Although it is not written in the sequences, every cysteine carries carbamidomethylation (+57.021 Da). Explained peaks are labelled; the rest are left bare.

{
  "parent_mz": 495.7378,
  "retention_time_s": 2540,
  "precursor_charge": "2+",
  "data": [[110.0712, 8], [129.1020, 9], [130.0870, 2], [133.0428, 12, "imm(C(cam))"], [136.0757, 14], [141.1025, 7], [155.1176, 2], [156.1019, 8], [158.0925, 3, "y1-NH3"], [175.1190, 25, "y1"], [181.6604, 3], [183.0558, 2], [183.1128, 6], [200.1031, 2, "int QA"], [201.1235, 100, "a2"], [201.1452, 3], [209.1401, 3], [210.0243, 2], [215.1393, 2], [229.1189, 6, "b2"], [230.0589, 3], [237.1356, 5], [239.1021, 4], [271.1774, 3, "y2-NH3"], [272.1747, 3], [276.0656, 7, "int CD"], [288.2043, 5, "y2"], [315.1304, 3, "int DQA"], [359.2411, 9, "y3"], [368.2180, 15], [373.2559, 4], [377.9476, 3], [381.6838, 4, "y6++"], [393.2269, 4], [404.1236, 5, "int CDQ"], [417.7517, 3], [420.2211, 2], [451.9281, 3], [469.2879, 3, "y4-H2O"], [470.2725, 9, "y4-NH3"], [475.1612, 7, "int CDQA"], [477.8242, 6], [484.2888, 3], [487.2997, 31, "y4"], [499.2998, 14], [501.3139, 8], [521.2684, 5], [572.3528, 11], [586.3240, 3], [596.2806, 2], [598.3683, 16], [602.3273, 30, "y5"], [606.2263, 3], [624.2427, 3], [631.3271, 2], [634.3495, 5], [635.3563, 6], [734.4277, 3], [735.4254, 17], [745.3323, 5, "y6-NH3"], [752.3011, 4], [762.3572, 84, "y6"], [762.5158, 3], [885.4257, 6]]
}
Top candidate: DICDQAIR
P(correct): 0.99
Runners-up: none found
PTMs: only the fixed ones | Formula: C39H67N13O15S | Theoretical neutral mass: 989.4600 Da | Error: +1.0 ppm | Intensity explained: 59% | Bond coverage: 6 of 7 | Neutral mass: 989.461 Da | Residues whose order the peaks leave open: D1-I2

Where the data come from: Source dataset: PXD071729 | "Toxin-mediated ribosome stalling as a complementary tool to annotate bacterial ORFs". Sampled organism(s): Mycobacterium tuberculosis H37Rv. The peptides result from digestion with trypsin. The instrument used was Orbitrap Eclipse.